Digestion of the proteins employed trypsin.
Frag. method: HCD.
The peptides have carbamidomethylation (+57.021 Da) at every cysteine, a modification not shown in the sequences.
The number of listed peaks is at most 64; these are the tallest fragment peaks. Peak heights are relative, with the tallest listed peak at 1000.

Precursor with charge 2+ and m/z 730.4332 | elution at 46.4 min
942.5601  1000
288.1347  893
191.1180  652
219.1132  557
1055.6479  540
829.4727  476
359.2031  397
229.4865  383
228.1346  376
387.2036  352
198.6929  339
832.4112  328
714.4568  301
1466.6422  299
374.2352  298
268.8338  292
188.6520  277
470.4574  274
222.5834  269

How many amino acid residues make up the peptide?
13 residues in total.

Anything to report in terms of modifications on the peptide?
None to report.

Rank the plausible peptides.
AFSVIIDNLLNLK (0.99)

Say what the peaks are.
942.5601: y8, 288.1347: b3-H2O, 191.1180: a2, 219.1132: b2, 1055.6479: y9, 829.4727: y7, 228.1346: int NL, 387.2036: b4-H2O, 714.4568: y6, 374.2352: y3